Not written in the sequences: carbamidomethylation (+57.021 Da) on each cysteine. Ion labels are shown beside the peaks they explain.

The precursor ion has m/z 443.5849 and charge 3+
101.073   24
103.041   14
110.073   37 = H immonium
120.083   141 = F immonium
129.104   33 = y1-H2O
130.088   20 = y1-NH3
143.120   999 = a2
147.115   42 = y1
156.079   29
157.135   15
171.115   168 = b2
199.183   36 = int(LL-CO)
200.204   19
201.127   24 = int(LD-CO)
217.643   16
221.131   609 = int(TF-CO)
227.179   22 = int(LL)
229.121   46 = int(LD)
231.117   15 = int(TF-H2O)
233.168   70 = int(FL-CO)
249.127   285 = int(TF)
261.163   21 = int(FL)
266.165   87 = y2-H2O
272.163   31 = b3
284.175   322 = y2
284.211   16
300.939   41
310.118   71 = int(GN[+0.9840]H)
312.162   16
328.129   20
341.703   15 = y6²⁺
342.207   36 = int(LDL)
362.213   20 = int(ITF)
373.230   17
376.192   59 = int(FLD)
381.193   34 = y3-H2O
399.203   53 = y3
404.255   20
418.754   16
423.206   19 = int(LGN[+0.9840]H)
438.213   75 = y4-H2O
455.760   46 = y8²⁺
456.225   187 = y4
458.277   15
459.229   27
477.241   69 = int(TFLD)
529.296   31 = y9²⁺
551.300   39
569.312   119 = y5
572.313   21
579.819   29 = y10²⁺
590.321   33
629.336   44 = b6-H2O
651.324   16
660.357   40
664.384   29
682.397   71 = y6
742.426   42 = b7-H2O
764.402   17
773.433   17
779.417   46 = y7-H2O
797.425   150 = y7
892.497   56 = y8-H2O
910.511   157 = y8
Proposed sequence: GITFLDLLGN[+0.9840]HK
Estimated probability: 99%
Modifications: deamidation on N10
Precursor error: +14.5 ppm
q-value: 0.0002
Stretches of unproven order: G1-I2

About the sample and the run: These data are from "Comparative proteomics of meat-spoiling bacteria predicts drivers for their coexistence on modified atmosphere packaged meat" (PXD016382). Recorded for this sample: material: bacterial cells; medium: meat simulation medium; time: exponential growth phase. Protease for the digest: trypsin. MS instrument: Q Exactive HF-X | fragmentation: HCD.